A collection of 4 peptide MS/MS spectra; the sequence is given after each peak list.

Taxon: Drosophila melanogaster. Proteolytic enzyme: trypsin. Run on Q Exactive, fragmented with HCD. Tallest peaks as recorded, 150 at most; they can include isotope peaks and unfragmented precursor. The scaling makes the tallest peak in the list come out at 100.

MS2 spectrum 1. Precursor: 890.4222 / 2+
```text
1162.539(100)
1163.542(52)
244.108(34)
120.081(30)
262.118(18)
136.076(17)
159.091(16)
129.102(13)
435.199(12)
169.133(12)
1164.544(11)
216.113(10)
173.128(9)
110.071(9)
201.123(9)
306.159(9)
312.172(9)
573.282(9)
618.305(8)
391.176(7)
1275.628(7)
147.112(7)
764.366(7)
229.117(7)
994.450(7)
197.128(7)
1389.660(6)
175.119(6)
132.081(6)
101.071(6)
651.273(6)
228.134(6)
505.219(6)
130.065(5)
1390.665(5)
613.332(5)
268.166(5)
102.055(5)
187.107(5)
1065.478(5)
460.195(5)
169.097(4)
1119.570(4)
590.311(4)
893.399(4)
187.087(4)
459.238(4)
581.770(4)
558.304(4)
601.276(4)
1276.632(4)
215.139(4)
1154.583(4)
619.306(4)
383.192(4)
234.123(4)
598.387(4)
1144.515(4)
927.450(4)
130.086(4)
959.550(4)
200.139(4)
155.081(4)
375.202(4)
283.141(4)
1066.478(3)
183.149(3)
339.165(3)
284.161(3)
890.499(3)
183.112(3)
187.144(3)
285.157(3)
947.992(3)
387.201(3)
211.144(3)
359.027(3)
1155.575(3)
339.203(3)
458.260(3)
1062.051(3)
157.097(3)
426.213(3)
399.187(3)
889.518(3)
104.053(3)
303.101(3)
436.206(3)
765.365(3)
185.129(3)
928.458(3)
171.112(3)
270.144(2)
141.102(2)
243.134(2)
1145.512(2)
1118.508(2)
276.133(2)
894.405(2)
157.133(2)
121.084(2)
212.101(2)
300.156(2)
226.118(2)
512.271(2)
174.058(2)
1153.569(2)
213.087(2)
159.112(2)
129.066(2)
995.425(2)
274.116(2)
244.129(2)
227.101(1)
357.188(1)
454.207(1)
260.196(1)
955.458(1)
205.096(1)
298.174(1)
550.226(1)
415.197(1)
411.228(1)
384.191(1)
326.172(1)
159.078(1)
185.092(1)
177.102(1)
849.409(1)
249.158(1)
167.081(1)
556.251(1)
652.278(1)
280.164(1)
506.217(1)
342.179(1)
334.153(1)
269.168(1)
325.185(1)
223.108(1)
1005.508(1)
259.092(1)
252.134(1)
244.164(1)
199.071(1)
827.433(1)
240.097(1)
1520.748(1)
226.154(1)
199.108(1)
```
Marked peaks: y(1) +R (175.119), y(2) +M (306.159), y(3) +E (435.199), y(4) +D (550.226), y(5) +T (651.273), y(6) +I (764.366), y(7) +E (893.399), y(8) +T (994.450), y(9) +A (1065.478), y(10) +P (1162.539), y(10)++ (581.770), y(11) +L (1275.628), y(12) +N (1389.660), b(2) +GW (244.108), b(3) +F (391.176), b(4) +N (505.219), b(5) +L (618.305), y(10)-H2O (1144.515), b(5)-NH3 (601.276), a(2) (216.113), a(5) (590.311), int(PA-CO) (141.102), int(PA) (169.097), int(LP-CO) (183.149), int(IT-CO) (187.144), int(IT-H2O) (197.128), int(NL-CO) (200.139), int(LP) (211.144), int(IT) (215.139), int(NL) (228.134), int(FN-CO) (234.123), int(EI) (243.134), int(PAT-H2O) (252.134), int(FN) (262.118), int(PAT) (270.144), int(NLP) (325.185), int(WF) (334.153), int(FNL) (375.202), int(PATE) (399.187), int(PATEI) (512.271), E immonium (102.055), M immonium (104.053), F immonium (120.081), W immonium (159.091), F immonium iso1 (121.084), y(3) iso1 (436.206), b(4) iso1 (506.217), b(5) iso1 (619.306), y(5) iso1 (652.278), y(6) iso1 (765.365), y(7) iso1 (894.405), y(9) iso1 (1066.478), y(10)-H2O iso1 (1145.512), y(10) iso1 (1163.542), y(10) iso2 (1164.544), y(11) iso1 (1276.632), y(12) iso1 (1390.665)
Candidates, best first:
- GWFNLPATEITDEMR (prob. 99%)

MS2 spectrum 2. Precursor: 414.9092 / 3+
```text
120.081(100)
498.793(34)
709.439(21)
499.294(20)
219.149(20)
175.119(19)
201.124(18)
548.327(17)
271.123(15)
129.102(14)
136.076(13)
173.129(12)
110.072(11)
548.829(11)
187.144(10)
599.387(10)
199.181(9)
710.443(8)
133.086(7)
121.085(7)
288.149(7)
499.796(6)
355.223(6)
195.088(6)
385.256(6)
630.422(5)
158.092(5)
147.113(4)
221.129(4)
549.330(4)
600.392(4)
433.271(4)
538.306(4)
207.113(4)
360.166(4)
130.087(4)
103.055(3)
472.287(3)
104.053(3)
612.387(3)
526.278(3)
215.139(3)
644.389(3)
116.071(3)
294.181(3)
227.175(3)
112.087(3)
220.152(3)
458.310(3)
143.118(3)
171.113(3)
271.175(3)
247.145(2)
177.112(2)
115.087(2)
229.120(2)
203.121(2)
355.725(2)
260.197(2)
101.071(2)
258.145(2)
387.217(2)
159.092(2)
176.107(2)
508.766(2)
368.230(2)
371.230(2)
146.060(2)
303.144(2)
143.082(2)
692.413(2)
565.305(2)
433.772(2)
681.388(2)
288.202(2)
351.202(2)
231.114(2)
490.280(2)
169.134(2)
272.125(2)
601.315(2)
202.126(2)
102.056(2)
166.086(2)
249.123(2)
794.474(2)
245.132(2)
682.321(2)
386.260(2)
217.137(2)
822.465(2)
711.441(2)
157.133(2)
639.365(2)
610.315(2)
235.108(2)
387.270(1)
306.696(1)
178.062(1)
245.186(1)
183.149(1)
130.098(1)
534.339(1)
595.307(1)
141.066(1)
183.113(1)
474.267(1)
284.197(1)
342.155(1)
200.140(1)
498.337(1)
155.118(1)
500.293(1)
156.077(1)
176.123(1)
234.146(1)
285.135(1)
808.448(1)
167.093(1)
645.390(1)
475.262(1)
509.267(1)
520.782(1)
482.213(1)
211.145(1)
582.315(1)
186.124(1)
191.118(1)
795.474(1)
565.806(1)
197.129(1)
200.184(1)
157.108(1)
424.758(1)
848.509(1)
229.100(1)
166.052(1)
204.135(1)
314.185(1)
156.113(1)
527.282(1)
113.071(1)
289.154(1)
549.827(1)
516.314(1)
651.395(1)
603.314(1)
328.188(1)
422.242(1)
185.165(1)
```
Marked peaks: y(1) +R (175.119), y(2) +L (288.202), y(3) +V (387.270), y(5) +PQ (612.387), y(5)++ (306.696), y(6) +P (709.439), y(6)++ (355.223), y(7)++ +R (433.271), y(8)++ +M (498.793), y(9)++ +V (548.327), b(2) +FV (247.145), y(1)-H2O (157.108), y(1)-NH3 (158.092), y(2)-NH3 (271.175), y(6)-NH3 (692.413), y(7)-NH3 (848.509), y(7)-NH3++ (424.758), y(8)-NH3++ (490.280), a(2) (219.149), int(VM-CO) (203.121), int(VM) (231.114), int(MR) (288.149), int(VMR) (387.217), int(PPQV) (422.242), Q immonium (101.071), M immonium (104.053), R-NH3 immonium (112.087), F immonium (120.081), F immonium iso1 (121.085), y(1) iso1 (176.123), a(2) iso1 (220.152), int(MR) iso1 (289.154), y(6)++ iso1 (355.725), y(7)++ iso1 (433.772), y(8)++ iso1 (499.294), y(8)++ iso2 (499.796), y(8)++ iso3 (500.293), y(9)++ iso1 (548.829), y(9)++ iso2 (549.330), y(9)++ iso3 (549.827), y(6) iso1 (710.443), y(6) iso2 (711.441)
Candidates, best first:
- FVMRPPQVLR (prob. 99%)

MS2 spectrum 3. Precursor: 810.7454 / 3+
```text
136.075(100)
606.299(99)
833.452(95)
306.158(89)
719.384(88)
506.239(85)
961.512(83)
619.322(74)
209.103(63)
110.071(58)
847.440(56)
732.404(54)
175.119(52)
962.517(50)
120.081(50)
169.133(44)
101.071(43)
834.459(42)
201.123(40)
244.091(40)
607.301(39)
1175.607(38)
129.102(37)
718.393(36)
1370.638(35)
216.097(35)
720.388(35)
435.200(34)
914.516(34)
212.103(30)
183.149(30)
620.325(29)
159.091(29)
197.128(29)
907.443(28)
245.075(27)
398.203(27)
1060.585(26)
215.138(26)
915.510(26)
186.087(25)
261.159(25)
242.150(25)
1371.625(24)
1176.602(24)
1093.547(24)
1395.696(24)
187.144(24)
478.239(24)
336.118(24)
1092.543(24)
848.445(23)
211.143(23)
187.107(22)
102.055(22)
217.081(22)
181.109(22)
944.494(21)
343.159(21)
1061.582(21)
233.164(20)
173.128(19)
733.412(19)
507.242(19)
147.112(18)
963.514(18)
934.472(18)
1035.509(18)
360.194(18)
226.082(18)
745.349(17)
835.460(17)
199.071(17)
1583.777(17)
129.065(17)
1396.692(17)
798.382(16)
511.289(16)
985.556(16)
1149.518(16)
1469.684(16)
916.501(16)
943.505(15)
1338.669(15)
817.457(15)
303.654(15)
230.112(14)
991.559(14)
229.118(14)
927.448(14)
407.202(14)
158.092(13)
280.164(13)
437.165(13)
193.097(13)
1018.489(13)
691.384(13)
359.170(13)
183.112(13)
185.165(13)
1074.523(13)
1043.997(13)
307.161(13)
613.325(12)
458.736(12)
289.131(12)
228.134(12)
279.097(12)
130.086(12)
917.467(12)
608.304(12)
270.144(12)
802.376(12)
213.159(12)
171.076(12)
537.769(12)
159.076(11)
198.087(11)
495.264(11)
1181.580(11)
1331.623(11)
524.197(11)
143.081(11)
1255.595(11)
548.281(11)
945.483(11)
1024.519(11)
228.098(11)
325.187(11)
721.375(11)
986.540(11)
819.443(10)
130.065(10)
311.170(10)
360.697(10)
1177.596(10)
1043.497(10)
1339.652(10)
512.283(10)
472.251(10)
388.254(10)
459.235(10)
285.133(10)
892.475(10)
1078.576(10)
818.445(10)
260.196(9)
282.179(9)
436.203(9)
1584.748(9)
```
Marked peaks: y(1) +R (175.119), y(3) +EM (435.200), y(4) +A (506.239), y(5) +I (619.322), y(6) +L (732.404), y(7) +T (833.452), y(8) +Q (961.512), y(9) +V (1060.585), y(10) +D (1175.607), y(11) +Y (1338.669), y(12) +G (1395.696), y(14) +ST (1583.777), b(2) +HA (209.103), b(3) +P (306.158), b(4) +T (407.202), b(5) +A (478.239), b(6) +Q (606.299), b(6)++ (303.654), b(7) +I (719.384), b(7)++ (360.194), b(8) +Q (847.440), b(9) +S (934.472), b(10) +T (1035.509), b(11) +G (1092.543), b(12) +Y (1255.595), b(13) +D (1370.638), b(14) +V (1469.684), y(1)-NH3 (158.092), y(2)-NH3 (289.131), y(8)-H2O (943.505), y(8)-NH3 (944.494), y(8)-H2O++ (472.251), b(9)-H2O++ (458.736), b(10)-NH3 (1018.489), b(11)-H2O (1074.523), b(11)-H2O++ (537.769), a(2) (181.109), a(7) (691.384), a(8) (819.443), int(TG) (159.076), int(TL-CO) (187.144), int(TL-H2O) (197.128), int(QS-H2O) (198.087), int(QT-H2O) (212.103), int(TL) (215.138), int(QS) (216.097), int(VQ) (228.134), int(QT) (230.112), int(QI) (242.150), int(APT) (270.144), int(YD) (279.097), int(GYD) (336.118), int(DVQ) (343.159), int(PTAQ) (398.203), int(TGYD) (437.165), int(PTAQI) (511.289), Q immonium (101.071), E immonium (102.055), H immonium (110.071), Y immonium (136.075), b(3) iso1 (307.161), b(7)++ iso1 (360.697), y(3) iso1 (436.203), b(9)-H2O++ iso1 (459.235), y(4) iso1 (507.242), b(6) iso1 (607.301), b(6) iso2 (608.304), y(5) iso1 (620.325), b(7) iso1 (720.388), y(6) iso1 (733.412), y(7) iso1 (834.459), y(7) iso2 (835.460), b(8) iso1 (848.445), y(8) iso1 (962.517), y(8) iso2 (963.514), y(9) iso1 (1061.582), b(11) iso1 (1093.547), y(10) iso1 (1176.602), y(10) iso2 (1177.596), y(12) iso1 (1396.692)
Candidates, best first:
- HAPTAQIQSTGYDVQTLIAEMR (prob. 90%)

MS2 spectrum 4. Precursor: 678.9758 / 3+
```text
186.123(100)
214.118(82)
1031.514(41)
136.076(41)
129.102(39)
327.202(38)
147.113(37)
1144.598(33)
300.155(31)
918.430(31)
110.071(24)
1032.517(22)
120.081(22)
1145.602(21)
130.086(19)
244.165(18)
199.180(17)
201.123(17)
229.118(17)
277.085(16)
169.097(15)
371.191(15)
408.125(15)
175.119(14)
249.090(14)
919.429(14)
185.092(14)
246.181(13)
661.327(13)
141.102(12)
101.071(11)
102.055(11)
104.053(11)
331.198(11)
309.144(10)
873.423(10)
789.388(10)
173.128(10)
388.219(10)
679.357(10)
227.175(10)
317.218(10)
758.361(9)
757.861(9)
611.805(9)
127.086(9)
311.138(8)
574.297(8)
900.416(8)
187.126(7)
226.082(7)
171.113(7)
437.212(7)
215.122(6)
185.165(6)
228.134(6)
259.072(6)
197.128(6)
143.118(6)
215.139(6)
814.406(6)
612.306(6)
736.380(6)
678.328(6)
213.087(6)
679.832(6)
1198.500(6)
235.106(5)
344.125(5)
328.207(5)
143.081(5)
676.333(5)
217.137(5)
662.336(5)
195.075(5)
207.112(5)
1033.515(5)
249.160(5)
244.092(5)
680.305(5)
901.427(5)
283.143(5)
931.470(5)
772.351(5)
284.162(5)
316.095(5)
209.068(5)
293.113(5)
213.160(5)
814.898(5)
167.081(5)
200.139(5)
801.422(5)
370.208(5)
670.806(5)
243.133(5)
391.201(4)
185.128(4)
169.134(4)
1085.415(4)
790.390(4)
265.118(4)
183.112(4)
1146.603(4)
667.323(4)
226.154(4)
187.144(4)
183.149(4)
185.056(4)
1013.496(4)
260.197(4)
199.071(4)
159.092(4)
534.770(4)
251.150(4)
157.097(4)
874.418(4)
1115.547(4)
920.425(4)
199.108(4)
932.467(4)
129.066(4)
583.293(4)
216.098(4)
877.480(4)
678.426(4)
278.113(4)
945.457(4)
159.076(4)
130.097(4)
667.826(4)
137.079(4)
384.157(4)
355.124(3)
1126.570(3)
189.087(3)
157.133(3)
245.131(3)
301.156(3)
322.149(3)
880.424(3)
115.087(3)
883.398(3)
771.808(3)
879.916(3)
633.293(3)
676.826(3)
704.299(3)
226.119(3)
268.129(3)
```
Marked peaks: y(1) +K (147.113), y(2) +V (246.181), y(3) +A (317.218), y(9) (931.470), y(10)++ +H (534.770), y(11)++ +P (583.293), y(12)++ +G (611.805), y(13)++ +E (676.333), y(14)++ +Y (757.861), y(15)++ +L (814.406), y(16)++ +M (879.916), b(2) +M(+15.99)E (277.085), b(3) +M (408.125), y(1)-H2O (129.102), y(1)-NH3 (130.086), y(13)-H2O++ (667.323), b(2)-CH4SO (213.087), b(2)-H2O (259.072), b(3)-CH4SO (344.125), a(2) (249.090), int(AAIA) (327.202), E immonium (102.055), M immonium (104.053), H immonium (110.071), Y immonium (136.076), Y immonium iso1 (137.079), int(AAIA) iso1 (328.207), y(12)++ iso1 (612.306), y(13)-H2O++ iso1 (667.826), y(14)++ iso1 (758.361), y(16)++ iso1 (880.424), y(9) iso1 (932.467)
Candidates, best first:
- M(+15.99)EMLYEGPHDDEAAIAVK (prob. 95%)